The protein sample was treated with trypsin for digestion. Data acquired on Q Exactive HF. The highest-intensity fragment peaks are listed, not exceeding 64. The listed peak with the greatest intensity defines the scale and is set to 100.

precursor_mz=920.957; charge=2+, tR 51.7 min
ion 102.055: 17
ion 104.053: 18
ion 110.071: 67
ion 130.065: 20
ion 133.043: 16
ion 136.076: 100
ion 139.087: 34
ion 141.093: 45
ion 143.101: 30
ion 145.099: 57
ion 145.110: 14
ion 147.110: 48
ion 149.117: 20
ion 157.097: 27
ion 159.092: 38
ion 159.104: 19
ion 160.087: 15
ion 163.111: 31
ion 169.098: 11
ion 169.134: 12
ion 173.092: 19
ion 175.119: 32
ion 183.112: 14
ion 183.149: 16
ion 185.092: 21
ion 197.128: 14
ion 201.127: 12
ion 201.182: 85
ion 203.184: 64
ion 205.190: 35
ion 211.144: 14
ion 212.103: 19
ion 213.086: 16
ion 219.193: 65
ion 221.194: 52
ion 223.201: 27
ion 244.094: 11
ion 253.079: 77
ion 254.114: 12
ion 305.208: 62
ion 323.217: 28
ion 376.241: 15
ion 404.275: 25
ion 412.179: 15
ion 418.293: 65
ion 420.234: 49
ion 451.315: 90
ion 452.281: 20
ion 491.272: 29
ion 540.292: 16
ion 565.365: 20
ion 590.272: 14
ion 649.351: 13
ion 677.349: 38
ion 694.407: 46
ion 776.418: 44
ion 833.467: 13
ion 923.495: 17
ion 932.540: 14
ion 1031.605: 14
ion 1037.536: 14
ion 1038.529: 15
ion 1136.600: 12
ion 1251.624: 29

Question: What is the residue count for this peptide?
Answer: It has 16 residues.

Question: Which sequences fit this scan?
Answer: (itraq8)-DAWVFGGVDPSSGTAA, very strong

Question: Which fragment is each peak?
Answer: 590.272 = y7 | 420.234 = b1 | 491.272 = b2 | 677.349 = b3 | 776.418 = b4 | 923.495 = b5 | 1037.536 = b7 | 1136.600 = b8 | 1251.624 = b9 | 649.351 = a3 | 159.092 = immonium W | 305.208 = whole tag